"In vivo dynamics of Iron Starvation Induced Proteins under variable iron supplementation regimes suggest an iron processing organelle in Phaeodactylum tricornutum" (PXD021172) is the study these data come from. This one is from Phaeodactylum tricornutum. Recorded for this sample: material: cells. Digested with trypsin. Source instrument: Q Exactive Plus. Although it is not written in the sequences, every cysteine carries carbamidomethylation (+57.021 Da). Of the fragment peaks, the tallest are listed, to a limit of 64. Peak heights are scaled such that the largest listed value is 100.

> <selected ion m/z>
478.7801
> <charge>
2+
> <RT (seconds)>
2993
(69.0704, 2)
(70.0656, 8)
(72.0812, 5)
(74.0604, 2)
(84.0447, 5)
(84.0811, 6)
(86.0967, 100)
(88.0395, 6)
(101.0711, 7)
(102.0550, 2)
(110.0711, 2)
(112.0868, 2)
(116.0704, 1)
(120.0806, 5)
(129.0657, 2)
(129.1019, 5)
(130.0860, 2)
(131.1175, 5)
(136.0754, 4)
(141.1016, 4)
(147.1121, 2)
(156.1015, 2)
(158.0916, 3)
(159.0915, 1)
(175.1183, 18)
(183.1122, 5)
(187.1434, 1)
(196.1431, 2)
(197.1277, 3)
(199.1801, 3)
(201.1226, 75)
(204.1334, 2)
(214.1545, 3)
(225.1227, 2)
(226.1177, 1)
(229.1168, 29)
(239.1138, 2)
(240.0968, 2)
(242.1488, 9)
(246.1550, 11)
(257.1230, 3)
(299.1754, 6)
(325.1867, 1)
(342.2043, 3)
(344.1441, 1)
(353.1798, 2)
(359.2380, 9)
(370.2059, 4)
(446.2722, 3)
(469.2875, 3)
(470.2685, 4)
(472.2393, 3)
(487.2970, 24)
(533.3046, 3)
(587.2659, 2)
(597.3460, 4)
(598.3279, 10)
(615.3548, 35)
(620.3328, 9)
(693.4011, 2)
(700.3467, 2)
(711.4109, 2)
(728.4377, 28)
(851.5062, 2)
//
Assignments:
* 84.0447 = imm Q-NH3
* 86.0967 = imm L/I
* 88.0395 = a1
* 101.0711 = imm Q
* 112.0868 = imm R-NH3
* 158.0916 = y1-NH3
* 175.1183 = y1
* 201.1226 = a2
* 214.1545 = int. LQ-CO
* 229.1168 = b2
* 242.1488 = int. LQ
* 246.1550 = y2
* 257.1230 = int. QQ
* 342.2043 = b3
* 359.2380 = y3
* 370.2059 = int. LQQ
* 469.2875 = y4-H2O
* 487.2970 = y4
* 615.3548 = y5
* 711.4109 = b6
* 728.4377 = y6
Top hit: DLLQQIAR (99%)
Calculated monoisotopic mass: 955.5451 Da; Matched intensity: 73%; Cleavages seen: 6 of 7; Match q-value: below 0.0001; Species: Phaeodactylum tricornutum; Measured neutral mass: 955.546 Da; Stretches of unproven order: D1-L2